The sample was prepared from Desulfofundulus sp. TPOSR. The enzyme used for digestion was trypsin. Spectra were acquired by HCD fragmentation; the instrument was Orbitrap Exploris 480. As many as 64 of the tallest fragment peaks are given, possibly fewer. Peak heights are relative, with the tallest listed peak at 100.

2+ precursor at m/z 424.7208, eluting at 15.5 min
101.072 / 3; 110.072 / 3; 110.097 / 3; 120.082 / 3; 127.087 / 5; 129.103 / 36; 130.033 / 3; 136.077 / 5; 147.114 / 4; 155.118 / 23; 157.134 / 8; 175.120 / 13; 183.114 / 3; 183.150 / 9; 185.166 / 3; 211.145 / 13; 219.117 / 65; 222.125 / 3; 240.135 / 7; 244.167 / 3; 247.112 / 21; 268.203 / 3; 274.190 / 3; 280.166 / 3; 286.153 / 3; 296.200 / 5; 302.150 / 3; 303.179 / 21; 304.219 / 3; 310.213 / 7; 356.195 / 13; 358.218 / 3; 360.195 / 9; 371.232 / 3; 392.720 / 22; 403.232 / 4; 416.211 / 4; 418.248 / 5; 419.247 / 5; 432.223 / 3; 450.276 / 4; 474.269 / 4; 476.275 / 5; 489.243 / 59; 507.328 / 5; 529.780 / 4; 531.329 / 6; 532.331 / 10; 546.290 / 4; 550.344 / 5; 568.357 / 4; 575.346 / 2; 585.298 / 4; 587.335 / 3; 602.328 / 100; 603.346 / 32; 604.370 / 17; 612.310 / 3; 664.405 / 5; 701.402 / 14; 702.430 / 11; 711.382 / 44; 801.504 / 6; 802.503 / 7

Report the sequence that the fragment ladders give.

The uncharged mass of the precursor at m/z 424.7208 (2+) is 847.427 Da.

y series (read from the C-terminus; start 19.018, water plus a proton):
y1 175.120: +156.102 = R
y2 303.179: +128.059 = Q
y3 432.223: +129.044 = E
y4 489.243: +57.020 = G
y5 602.328: +113.085 = L/I
y6 701.402: +99.074 = V
From the last y ion to the intact peptide (MH+): 147.03 = M(+15.99)

Here is the b series, read from the N-terminus and starting from a proton (1.007):
b2 247.112: +246.105 = maybe M(+15.99) + V; order not shown
b3 360.195: +113.083 = L/I

The matched peptide is M[Oxidation]VLGEQR, calculated mass 847.422 Da. The masses do not tell L from I, so that choice is not read from the ladders.

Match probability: 99%
Assignments: imm(Q) = 101.072, y1 = 175.120, b2-CH4SO = 183.114, a2 = 219.117, b2 = 247.112, y2-NH3 = 286.153, b3-CH4SO = 296.200, y2 = 303.179, b3 = 360.195, prec-CH4SO 2+ = 392.720, prec-NH3 2+ = 416.211, y3 = 432.223, y4 = 489.243, y5-NH3 = 585.298, y5 = 602.328, y6 = 701.402